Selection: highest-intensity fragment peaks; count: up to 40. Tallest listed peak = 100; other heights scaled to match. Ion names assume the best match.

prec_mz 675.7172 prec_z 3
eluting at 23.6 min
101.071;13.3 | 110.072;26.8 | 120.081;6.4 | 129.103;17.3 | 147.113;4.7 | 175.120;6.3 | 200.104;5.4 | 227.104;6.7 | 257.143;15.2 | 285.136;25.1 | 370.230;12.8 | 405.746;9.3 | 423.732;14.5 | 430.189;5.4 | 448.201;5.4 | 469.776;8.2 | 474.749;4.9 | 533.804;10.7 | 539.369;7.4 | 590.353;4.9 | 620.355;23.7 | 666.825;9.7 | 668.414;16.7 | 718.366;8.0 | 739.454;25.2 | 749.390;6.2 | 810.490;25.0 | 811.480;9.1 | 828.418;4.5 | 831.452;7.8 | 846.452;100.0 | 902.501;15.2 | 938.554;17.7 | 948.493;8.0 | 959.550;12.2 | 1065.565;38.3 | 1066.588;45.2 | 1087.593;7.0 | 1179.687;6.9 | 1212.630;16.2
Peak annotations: y1 at 147.113; y5 at 620.355; y6 at 749.390; y7 at 846.452; y7++ at 423.732; y8 at 959.550; y9 at 1087.593; b5 at 539.369; b6 at 668.414; b7 at 739.454; b7++ at 370.230; b8 at 810.490; b8++ at 405.746; b9 at 938.554; b9++ at 469.776; b10 at 1066.588; b10++ at 533.804; b11 at 1179.687; b11++ at 590.353; y1-H2O at 129.103; b16-H2O++ at 902.501; internal AQ at 200.104; internal PE at 227.104; Imm-Q at 101.071
Matches:
1. RLVGLEAAQQLPEPYRGK (prob. 0.99)
Modified residues: none
Chemical formula: C90H149N27O26
Precursor mass error: +6.4 ppm
Explained intensity: 68%
Cleavages seen: 10 of 17
Order not fixed by the main ion series: R1-L5, P14-G17

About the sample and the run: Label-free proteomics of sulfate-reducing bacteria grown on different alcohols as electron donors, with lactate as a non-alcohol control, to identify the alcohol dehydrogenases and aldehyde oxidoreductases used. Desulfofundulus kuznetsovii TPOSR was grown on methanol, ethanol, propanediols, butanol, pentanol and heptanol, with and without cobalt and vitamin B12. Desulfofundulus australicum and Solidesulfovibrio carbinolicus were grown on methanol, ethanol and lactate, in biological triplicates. Experimental condition: material: cells; genotype: wild type; treatment: electron donor: ethanol; dose: 20 mM; medium: sulfate basal medium with cobalt and vitamin B12; time: mid-exponential phase. The digest was prepared with trypsin. How were the spectra acquired? On Orbitrap Exploris 480, using HCD.